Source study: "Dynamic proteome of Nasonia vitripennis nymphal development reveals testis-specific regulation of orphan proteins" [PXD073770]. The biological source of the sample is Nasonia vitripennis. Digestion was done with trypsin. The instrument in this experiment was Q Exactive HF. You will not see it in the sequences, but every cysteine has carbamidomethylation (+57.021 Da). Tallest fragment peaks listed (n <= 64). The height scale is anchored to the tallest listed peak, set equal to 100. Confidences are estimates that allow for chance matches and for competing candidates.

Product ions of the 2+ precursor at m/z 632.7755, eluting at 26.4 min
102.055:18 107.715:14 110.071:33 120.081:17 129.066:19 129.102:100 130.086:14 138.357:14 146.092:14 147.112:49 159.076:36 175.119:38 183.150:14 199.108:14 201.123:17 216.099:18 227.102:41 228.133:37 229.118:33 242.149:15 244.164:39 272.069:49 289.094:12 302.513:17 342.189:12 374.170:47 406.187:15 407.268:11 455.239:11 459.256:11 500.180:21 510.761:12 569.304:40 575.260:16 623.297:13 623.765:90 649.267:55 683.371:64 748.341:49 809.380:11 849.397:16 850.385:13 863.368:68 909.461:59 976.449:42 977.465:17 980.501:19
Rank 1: QCLDVNECAR
Confidence: 0.99
Modifications: only the fixed ones; Matched intensity: 33%; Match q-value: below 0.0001; Protein match: Dumpy (A0A7M7QVF9); Protein's organism: Nasonia vitripennis; Measured neutral mass: 1263.536 Da; Order not shown by the fragments: Q1-C2, N6-E7, C8-A9
Explained peaks: y1+ (175.12); y3+ (406.19); y5+ (649.27); y6+ (748.34); y7+ (863.37); y8+ (976.45); b2+ (289.09); b2-NH3+ (272.07); b4-NH3+ (500.18); precursor-H2O++ (623.77); imm. E (102.06)